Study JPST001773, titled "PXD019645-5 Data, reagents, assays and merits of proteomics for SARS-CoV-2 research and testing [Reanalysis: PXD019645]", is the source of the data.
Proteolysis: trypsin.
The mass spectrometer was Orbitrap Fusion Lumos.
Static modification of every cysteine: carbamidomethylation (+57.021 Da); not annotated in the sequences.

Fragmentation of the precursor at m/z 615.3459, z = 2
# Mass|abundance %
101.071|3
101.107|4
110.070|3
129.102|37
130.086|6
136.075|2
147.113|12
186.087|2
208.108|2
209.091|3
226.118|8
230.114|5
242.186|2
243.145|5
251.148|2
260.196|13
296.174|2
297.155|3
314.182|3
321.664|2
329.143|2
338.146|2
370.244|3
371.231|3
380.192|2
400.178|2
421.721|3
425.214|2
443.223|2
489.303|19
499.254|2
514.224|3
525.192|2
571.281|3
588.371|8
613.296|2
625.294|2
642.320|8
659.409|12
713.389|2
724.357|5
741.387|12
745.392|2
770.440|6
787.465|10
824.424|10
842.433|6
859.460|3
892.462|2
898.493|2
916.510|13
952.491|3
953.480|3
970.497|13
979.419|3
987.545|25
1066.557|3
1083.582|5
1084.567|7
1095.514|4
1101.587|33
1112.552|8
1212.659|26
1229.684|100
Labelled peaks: y1 (147.113), y2 (260.196), y4 (489.303), y5 (588.371), y6 (659.409), y7 (787.465), y8 (916.510), y9 (987.545), y10 (1101.587), b2 (243.145), b3 (314.182), b4 (443.223), b5 (571.281), b6 (642.320), b6(2+) (321.664), b7 (741.387), b8 (842.433), b8(2+) (421.721), b9 (970.497), b10 (1083.582), y1-H2O (129.102), y1-NH3 (130.086), y2-H2O (242.186), y3-H2O (370.244), y3-NH3 (371.231), y7-NH3 (770.440), y8-H2O (898.493), y10-NH3 (1084.567), b2-NH3 (226.118), b3-H2O (296.174), b3-NH3 (297.155), b4-H2O (425.214), b6-NH3 (625.294), b7-NH3 (724.357), b8-H2O (824.424), b9-H2O (952.491), b10-NH3 (1066.557), a1 (101.107), a7 (713.389), precursor (1229.684), int NA (186.087), int TQ (230.114), int AEQ (329.143), Q immonium (101.071)
Best match: KNAEQAVTQLK, firm, 99%
Calculated monoisotopic mass: 1228.6776 Da
Intensity explained: 85%
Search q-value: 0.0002
Order taken from the database: none